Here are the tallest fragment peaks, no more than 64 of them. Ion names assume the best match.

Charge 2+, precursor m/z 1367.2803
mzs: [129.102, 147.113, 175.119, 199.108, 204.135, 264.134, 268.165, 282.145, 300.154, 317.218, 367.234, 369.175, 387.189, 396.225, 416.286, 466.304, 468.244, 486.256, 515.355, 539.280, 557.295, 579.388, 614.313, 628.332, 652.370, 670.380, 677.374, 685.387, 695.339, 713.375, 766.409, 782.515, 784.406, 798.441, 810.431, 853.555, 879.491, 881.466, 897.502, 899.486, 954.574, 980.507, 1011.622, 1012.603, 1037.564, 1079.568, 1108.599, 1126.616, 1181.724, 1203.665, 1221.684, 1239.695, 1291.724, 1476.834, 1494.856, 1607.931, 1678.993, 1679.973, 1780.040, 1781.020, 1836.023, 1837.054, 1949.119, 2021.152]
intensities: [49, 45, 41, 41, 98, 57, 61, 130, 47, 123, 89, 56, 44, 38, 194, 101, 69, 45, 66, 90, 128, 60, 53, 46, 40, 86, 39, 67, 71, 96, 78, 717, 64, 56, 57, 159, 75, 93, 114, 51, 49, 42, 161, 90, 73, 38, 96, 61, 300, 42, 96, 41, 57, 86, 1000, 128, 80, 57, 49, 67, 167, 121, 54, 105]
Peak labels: 147.113 = y1, 204.135 = y2, 317.218 = y3, 416.286 = y4, 515.355 = y5, 782.515 = y8, 853.555 = y9, 1011.622 = y11, 1181.724 = y13, 1494.856 = y16, 1607.931 = y17, 1678.993 = y18, 1780.040 = y19, 1837.054 = y20, 2021.152 = y22, 614.313 = b7, 713.375 = b8, 784.406 = b9, 897.502 = b10, 1126.616 = b13, 1239.695 = b14, 1476.834 = y16-18, 766.409 = b9-18, 879.491 = b10-18, 1037.564 = b12-18, 1108.599 = b13-18, 1221.684 = b14-18, 129.102 = a2, 685.387 = a8, 199.108 = int(PT), 268.165 = int(VAP), 282.145 = int(PTT-18), 300.154 = int(PTT), 367.234 = int(PGLV), 387.189 = int(PTTS), 466.304 = int(PGLVV), 486.256 = int(PTTSV), 557.295 = int(PTTSVA), 579.388 = int(PGLVVI)
Top candidate: GVAPTTSVALGTALPTDGIGTAPGLVVIGK, probability 99%
Mods: none | Calculated mass: 2732.5324 Da | Precursor error: +5.0 ppm | Explained intensity: 77% | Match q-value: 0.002 | Protein: IPTL-CTERM protein sorting domain-containing protein (MELA_00855, A0A564ZIL9) | Protein positions: 176-205 | Species: Candidatus Methylomirabilis | Measured neutral mass: 2732.546 Da | Peptide ends: one end was not made by the enzyme | Order not shown by the fragments: G1-S7, P15-D17, G18-I19, G20-T21, P23-L25

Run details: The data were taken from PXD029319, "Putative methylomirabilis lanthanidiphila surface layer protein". Derived from Candidatus Methylomirabilis lanthanidiphila. Sample conditions: material: enriched S-layer patches from bioreactor enrichment culture; medium: nitrite mineral medium with methane; extract: S-layer enrichment (SDS boiling, ultracentrifugation). The protease here was trypsin. The instrument was Q Exactive.